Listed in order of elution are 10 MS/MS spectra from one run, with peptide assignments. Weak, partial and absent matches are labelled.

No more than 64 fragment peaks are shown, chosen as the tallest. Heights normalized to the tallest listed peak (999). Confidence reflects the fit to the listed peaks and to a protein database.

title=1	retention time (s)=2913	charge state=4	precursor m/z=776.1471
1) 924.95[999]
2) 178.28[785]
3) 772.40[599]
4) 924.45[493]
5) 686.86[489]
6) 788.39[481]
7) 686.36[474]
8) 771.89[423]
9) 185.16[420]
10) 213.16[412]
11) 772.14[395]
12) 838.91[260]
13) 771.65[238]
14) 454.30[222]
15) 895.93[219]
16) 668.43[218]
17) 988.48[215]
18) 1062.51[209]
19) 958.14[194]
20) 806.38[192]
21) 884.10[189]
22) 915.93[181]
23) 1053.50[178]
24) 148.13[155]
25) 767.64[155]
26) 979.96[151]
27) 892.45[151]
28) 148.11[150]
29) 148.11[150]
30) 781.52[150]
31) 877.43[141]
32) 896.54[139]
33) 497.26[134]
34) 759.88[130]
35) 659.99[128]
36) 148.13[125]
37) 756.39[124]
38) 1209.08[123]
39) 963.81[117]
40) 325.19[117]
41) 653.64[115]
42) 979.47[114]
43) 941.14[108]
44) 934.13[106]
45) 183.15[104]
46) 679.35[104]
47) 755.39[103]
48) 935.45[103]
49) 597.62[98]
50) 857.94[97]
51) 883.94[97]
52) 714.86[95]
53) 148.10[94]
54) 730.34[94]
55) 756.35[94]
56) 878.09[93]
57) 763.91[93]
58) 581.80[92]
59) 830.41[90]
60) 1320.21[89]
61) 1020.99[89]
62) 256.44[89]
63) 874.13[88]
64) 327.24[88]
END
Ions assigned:
  497.26 y4
  1062.51 y9
  686.36 y12(2+)
  759.88 y13(2+)
  788.39 y14(2+)
  838.91 y15(2+)
  895.93 y16(2+)
  597.62 y16(3+)
  924.45 y17(2+)
  988.48 y18(2+)
  963.81 y27(3+)
  213.16 b2
  454.30 b5
  668.43 b7
  781.52 b8
  896.54 b9
  756.39 y14-CH4SO(2+)
  830.41 y15-NH3(2+)
  892.45 y17-CH4SO(2+)
  915.93 y17-NH3(2+)
  979.47 y18-H2O(2+)
  979.96 y18-NH3(2+)
  185.16 a2
  771.65 prec-H2O(4+)
  771.89 prec-NH3(4+)
  686.86 y12(2+) iso1
  772.14 prec-NH3(4+) iso1
  772.40 prec-NH3(4+) iso2
  924.95 y17(2+) iso1
Candidates, best first:
1) VLAGLTLLDTEQGNTGM(ox)PIVAEHVEGHQR: 95%
2) VLAGLTLLDTEQGNTGM(ox)PIIAEHVDGHQR: 5%
More than one peptide fits the precursor and some of the fragments.

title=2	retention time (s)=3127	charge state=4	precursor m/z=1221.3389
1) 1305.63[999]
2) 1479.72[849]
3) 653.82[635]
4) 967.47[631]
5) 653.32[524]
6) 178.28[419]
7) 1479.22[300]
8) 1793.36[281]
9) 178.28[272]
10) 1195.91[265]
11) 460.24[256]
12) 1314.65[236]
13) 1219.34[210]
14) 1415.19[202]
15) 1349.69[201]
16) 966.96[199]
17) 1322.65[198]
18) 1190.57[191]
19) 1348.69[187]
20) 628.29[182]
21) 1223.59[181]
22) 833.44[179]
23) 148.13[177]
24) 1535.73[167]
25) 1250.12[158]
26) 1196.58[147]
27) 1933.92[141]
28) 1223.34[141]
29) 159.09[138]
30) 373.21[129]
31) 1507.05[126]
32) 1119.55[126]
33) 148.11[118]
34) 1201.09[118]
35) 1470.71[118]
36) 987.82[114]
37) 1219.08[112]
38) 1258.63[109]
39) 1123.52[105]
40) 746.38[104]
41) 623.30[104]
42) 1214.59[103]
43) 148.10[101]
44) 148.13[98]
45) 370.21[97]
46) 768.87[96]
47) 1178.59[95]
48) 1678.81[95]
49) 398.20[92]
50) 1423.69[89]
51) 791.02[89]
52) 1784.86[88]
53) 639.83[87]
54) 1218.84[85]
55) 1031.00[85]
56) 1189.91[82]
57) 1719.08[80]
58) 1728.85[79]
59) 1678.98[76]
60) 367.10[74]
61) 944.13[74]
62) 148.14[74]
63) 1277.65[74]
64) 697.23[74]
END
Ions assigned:
  1277.65 y10
  1348.69 y11
  1223.59 b10
  1123.52 b18-H2O(2+)
  1349.69 y11 iso1
Candidates, best first:
1) VLEHTYEHVDYISLHTYYGNRDNNLPNYLARSM(ox)DLDHFIK: 55%

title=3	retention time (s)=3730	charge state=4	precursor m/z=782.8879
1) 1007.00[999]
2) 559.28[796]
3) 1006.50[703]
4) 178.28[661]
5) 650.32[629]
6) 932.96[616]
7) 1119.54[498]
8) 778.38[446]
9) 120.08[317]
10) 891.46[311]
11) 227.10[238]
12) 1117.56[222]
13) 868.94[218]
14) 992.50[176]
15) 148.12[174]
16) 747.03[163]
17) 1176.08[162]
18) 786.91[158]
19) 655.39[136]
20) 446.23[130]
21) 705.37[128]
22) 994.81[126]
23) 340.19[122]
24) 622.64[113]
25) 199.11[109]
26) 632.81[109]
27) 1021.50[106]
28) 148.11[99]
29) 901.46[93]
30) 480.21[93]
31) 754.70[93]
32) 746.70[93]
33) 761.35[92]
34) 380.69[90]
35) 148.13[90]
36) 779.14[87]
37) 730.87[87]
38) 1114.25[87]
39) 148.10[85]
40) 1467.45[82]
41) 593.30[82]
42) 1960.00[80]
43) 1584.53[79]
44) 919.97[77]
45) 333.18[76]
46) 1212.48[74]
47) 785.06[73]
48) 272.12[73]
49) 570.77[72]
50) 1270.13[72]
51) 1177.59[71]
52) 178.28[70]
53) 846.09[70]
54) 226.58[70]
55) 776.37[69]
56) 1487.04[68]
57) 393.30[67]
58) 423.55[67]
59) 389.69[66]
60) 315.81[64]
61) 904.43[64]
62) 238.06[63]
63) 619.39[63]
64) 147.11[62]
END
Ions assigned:
  147.11 y1
  333.18 y3
  480.21 y4
  593.30 y5
  650.32 y6
  778.38 y7
  389.69 y7(2+)
  891.46 y8
  446.23 y8(2+)
  1117.56 y10
  559.28 y10(2+)
  632.81 y11(2+)
  272.12 b3
  786.91 b14(2+)
  932.96 b16(2+)
  1006.50 b17(2+)
  1119.54 b19(2+)
  746.70 b19(3+)
  1176.08 b20(2+)
  846.09 b22(3+)
  994.81 b26(3+)
  761.35 y7-NH3
  380.69 y7-H2O(2+)
  199.11 int(PE-CO)
  227.10 int(PE)
  340.19 int(PEL)
  120.08 Imm-F
  747.03 b19(3+) iso1
  1007.00 b17(2+) iso1
Candidates, best first:
1) AAEISKFDLVTHM(ox)IYEFPELQGIM(ox)GEK: 90%

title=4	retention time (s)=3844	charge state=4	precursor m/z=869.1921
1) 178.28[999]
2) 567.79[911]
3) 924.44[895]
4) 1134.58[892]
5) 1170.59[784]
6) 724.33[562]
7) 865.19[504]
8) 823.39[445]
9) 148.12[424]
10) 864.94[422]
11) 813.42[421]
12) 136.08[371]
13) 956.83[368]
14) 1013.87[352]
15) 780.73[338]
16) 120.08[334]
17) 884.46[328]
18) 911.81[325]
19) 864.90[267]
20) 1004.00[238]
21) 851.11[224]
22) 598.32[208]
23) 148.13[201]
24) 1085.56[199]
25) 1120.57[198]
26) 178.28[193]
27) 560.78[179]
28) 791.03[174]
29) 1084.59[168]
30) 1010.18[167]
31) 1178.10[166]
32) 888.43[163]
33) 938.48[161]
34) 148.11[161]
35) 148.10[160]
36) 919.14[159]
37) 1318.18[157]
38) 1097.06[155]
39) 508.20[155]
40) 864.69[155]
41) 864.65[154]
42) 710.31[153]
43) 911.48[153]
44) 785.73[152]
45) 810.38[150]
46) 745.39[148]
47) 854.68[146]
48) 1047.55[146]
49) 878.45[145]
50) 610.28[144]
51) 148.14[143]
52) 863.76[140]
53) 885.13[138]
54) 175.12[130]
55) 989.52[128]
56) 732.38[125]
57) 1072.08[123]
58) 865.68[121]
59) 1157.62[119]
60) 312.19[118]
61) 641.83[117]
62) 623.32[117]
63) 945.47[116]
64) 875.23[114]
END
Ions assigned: nothing assigned
Candidates, best first: no confident match

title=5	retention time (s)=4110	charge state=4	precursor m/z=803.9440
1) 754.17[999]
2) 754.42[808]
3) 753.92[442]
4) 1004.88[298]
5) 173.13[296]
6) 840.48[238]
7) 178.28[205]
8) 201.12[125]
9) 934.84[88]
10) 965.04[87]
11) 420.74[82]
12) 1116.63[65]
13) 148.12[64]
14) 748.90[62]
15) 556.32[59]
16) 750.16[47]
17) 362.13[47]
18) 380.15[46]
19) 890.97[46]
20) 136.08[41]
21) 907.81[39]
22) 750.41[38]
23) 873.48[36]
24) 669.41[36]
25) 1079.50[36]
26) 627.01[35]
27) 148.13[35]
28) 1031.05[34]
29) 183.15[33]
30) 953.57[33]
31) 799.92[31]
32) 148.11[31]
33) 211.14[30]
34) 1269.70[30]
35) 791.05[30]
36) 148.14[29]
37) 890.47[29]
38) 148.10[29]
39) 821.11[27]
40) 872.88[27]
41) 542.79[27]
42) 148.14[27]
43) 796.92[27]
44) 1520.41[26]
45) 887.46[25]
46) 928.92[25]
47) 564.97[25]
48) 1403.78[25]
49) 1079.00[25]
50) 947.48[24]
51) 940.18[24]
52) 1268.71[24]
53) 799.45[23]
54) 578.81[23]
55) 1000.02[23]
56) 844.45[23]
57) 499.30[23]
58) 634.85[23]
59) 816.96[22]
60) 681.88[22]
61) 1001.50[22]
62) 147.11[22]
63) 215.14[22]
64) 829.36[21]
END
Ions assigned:
  147.11 y1
  840.48 y7
  420.74 y7(2+)
  953.57 y8
  1116.63 y9
  1403.78 y12
  965.04 y17(2+)
  934.84 y24(3+)
  1004.88 y26(3+)
  753.92 y26(4+)
  201.12 b2
  173.13 a2
  799.45 prec-H2O(4+)
  136.08 Imm-Y
  754.17 y26(4+) iso1
  754.42 y26(4+) iso2
Candidates, best first:
1) TVPLFELDRNVALNNLTSVYIPPIKEEK: 90%

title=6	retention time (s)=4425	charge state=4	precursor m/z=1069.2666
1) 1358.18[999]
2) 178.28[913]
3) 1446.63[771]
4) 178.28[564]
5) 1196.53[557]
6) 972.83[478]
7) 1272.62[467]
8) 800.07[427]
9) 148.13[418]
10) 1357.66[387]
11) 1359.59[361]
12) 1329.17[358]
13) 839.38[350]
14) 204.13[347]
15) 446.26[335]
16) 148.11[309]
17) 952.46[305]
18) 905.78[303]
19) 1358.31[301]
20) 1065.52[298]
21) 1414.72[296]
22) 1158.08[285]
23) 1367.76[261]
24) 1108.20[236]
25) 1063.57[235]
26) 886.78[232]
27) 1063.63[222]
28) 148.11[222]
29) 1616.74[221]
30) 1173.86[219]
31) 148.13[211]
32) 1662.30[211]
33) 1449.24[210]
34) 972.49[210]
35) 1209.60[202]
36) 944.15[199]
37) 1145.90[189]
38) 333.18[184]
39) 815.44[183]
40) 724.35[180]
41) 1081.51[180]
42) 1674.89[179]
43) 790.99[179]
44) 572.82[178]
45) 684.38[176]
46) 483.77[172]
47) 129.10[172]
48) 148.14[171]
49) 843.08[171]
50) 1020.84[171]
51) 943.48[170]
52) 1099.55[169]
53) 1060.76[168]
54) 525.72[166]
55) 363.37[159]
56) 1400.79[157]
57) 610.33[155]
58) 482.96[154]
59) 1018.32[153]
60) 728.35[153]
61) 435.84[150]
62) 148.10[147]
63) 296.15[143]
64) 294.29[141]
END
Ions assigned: nothing assigned
Candidates, best first: unassigned

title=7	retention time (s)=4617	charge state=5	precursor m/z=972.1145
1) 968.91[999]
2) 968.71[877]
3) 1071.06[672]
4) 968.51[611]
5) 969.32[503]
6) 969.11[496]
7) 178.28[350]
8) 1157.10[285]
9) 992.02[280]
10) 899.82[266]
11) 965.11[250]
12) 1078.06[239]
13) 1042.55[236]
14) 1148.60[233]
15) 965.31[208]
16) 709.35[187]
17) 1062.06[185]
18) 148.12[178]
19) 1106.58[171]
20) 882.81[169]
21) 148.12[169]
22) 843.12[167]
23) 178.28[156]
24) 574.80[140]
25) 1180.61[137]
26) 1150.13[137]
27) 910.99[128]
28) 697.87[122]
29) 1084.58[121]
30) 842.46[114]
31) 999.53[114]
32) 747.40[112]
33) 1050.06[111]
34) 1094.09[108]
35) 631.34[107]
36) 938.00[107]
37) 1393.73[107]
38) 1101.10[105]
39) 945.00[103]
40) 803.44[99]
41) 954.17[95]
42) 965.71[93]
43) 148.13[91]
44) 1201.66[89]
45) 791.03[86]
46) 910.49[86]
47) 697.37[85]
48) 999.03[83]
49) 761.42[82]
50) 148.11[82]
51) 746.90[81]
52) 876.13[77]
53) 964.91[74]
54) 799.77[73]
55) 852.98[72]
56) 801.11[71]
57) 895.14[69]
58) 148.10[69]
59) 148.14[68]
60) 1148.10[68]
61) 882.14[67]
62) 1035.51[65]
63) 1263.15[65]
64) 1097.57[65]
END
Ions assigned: nothing assigned
Candidates, best first: unknown

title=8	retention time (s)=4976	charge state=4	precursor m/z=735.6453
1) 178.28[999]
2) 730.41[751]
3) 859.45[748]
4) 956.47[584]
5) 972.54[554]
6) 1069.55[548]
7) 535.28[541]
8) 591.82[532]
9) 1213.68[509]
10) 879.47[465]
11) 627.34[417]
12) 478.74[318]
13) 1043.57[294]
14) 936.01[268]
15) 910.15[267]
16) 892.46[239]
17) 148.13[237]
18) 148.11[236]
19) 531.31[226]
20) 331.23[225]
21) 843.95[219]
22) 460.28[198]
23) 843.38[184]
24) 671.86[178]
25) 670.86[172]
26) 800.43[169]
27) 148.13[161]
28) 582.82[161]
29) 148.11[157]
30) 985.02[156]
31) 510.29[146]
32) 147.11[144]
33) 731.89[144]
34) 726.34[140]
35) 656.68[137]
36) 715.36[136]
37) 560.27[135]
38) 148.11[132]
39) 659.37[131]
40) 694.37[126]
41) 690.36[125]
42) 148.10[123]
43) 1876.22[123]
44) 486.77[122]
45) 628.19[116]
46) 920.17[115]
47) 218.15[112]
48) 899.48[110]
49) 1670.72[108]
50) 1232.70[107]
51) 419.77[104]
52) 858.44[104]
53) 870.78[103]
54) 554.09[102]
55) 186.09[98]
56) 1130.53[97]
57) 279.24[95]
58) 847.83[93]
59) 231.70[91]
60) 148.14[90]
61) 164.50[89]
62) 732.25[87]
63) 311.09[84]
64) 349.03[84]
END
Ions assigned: nothing assigned
Candidates, best first: no peptide assigned

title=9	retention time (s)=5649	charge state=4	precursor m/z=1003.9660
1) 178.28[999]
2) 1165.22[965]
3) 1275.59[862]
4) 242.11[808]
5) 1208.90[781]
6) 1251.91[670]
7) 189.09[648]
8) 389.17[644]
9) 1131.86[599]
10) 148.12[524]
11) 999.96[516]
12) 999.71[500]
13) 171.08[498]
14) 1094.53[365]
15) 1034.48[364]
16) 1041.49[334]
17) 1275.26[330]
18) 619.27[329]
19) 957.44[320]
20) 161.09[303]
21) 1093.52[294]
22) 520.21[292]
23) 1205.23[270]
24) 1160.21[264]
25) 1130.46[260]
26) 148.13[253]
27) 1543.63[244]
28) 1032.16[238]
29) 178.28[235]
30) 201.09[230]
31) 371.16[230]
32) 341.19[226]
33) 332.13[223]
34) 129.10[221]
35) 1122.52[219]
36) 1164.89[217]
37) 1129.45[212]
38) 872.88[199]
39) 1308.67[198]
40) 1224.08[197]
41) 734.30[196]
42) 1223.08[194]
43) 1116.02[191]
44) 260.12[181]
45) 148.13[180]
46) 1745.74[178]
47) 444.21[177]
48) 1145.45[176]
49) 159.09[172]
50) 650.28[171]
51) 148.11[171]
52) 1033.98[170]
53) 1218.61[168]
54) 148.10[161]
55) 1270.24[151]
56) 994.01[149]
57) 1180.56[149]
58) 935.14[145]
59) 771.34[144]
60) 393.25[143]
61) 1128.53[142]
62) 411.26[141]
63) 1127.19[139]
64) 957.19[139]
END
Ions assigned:
  341.19 y3
  771.34 y6
  1129.45 y9
  650.28 y11(2+)
  1543.63 y13
  1033.98 y18(2+)
  1223.08 y21(2+)
  1165.22 y29(3+)
  1208.90 y30(3+)
  1251.91 y31(3+)
  1275.59 y32(3+)
  189.09 b2
  260.12 b3
  389.17 b4
  520.21 b5
  619.27 b6
  129.10 y1-H2O
  171.08 b2-H2O
  242.11 b3-H2O
  371.16 b4-H2O
  161.09 a2
  999.71 prec-NH3(4+)
  201.09 int(AE)
  332.13 int(AEM)
  411.26 int(PIIS)
  159.09 Imm-W
  999.96 prec-NH3(4+) iso1
  1034.48 y18(2+) iso1
  1130.46 y9 iso1
Candidates, best first:
1) TSAEMVNW(ox)YEELVSKYPIISIEDGLDENDWEGHK: 70%
2) TSAEM(ox)VNWYEELVSKYPIISIEDGLDENDWEGHK: 20%
These differ only in where the modification sits.

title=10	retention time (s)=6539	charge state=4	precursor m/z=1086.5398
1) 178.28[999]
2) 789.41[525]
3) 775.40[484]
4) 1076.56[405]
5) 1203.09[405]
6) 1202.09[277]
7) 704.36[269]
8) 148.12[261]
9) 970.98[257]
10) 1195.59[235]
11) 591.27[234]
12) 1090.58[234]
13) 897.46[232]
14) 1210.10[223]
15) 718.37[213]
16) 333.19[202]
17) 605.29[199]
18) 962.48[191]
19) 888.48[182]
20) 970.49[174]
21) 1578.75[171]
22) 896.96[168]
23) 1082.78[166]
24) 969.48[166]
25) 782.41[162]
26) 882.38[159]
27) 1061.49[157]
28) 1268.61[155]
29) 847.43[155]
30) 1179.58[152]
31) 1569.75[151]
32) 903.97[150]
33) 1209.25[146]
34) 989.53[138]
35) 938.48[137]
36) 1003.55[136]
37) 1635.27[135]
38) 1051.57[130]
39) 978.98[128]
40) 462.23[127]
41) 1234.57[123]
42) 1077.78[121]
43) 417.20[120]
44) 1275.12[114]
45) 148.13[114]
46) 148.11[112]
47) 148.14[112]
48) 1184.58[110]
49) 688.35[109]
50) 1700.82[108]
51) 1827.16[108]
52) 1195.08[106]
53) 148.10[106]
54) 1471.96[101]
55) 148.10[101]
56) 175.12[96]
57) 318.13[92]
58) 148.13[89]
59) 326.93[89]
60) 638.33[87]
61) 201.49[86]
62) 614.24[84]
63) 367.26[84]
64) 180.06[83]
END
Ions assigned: nothing assigned
Candidates, best first: no confident match

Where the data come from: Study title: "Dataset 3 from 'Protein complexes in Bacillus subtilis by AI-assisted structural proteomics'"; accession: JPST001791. The sample analysed here came from Bacillus subtilis subsp. subtilis str. 168. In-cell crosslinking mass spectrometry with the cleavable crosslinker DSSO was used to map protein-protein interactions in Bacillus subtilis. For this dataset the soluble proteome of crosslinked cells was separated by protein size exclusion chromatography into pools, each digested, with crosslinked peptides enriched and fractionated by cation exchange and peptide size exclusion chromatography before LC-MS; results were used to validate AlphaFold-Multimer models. Cells crosslinked in suspension with DSSO, lysed; soluble proteome fractionated by protein SEC into pools; tryptic digestion; crosslinked peptides enriched by SCX and separated by peptide SEC; Orbitrap Fusion Lumos or Q Exactive HF LC-MS/MS. Sample conditions: strain: 168; material: cells, soluble proteome; treatment: in-cell crosslinking with DSSO; extract: crosslinked peptides enriched by cation exchange and size exclusion chromatography. The protease here was trypsin. Mass spectrometer: Orbitrap Fusion Lumos.